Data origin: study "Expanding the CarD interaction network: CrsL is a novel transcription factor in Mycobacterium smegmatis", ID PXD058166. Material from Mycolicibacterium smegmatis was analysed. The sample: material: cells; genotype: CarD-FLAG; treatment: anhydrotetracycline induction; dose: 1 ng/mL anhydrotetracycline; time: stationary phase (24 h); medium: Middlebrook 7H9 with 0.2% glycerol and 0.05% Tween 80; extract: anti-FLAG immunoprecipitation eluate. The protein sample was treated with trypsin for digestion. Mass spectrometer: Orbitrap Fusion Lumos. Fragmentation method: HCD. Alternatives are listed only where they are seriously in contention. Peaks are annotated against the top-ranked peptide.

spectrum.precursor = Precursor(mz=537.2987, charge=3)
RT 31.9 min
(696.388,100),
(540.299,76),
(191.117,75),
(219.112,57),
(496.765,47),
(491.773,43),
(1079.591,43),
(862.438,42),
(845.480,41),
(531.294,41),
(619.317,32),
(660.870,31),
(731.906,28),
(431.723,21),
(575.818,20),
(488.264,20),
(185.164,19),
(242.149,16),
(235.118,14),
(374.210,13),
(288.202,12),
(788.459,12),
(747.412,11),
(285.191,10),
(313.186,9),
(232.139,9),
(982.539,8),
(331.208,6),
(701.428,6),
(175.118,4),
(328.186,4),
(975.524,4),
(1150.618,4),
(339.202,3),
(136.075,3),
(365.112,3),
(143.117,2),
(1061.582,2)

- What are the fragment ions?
  y(15)^2 696.388
y(11)^2 540.299
a(2) 191.117
b(2) 219.112
y(10)^2 491.773
y(11) 1079.591
y(9) 845.480
b(6) 531.294
y(14)^2 660.870
y(16)^2 731.906
y(12)^2 575.818
internal-AGL 242.149
internal-PH 235.118
y(8) 788.459
internal-AAGL 313.186
y(2) 232.139
y(10) 982.539
y(3) 331.208
y(7) 701.428
y(1) 175.118
y(12) 1150.618
internal-GLAP 339.202
y(11)-H2O 1061.582

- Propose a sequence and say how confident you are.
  {"FAAGLAPHGSGTVLVGR": "99%"}

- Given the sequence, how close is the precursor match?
  From the calculated m/z, 537.2985, an error of +0.4 ppm follows.

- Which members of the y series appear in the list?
  y1, y2, y3, y7, y8, y9, y10, y11, y12, y14, y15 and y16.

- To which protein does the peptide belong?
  Channel-forming protein (MSMEI_3657, I7GC18), residues 230 to 246.

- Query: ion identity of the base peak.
  Ion: y(15)^2. m/z: 696.388. Corresponds to the last 15 residues (AGLAPHGSGTVLVGR), charge 2+.